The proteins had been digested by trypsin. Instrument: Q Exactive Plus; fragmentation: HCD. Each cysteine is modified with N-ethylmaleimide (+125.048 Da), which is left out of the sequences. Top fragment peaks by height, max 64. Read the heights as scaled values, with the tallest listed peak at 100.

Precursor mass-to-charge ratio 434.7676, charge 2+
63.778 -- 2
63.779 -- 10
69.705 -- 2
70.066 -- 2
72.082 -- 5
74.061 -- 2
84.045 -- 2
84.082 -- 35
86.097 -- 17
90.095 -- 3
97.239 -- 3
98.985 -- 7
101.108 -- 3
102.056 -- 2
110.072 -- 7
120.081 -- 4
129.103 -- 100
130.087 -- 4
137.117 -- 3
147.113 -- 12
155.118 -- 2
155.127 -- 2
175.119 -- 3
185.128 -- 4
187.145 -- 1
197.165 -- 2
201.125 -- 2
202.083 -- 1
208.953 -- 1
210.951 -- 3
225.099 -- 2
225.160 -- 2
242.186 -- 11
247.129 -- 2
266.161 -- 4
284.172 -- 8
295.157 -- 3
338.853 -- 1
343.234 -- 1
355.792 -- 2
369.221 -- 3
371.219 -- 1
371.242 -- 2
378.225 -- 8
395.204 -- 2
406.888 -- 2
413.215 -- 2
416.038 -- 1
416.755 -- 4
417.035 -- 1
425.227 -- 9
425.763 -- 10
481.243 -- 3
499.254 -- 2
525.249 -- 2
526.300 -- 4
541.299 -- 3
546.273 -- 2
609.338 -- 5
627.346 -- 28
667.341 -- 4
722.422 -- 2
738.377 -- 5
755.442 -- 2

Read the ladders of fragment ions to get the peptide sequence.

The neutral mass of the precursor (m/z 434.7676, 2+) is 867.521 Da.

Series: y; read from: C-terminus; start: water plus a proton (19.018):
y1 147.113: +128.095 = K
y2 284.172: +137.059 = H
y3 413.215: +129.043 = E
y4 526.300: +113.085 = L/I
y5 627.346: +101.046 = T
y6 755.442: +128.096 = K
From the end of the y ladder to the whole peptide (MH+): 113.09 = L/I

b fragments, read from the N-terminus, starting with one proton (1.007):
b2 242.186: +241.179 = a mass that would fit K + L/I
b3 343.234: +101.048 = T
b(n) 722.422: +379.188 = residues left unassigned
MH+ less water exceeds the last b ion by 128.10, corresponding to K

The peptide in the match is LKTIEHK, at 867.518 Da by calculation. These steps cannot tell L from I.

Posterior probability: 99%
Fragment annotation:
147.113: y1
284.172: y2
413.215: y3
526.300: y4
627.346: y5
755.442: y6
378.225: y6^2
242.186: b2
343.234: b3
722.422: b6
129.103: y1-H2O
130.087: y1-NH3
266.161: y2-H2O
395.204: y3-H2O
609.338: y5-H2O
369.221: y6-H2O^2
225.160: b2-NH3
425.763: precursor-H2O^2
481.243: internal TIEH
74.061: immonium T
84.045: immonium E-H2O
84.082: immonium K-NH3
86.097: immonium L/I
101.108: immonium K
102.056: immonium E
110.072: immonium H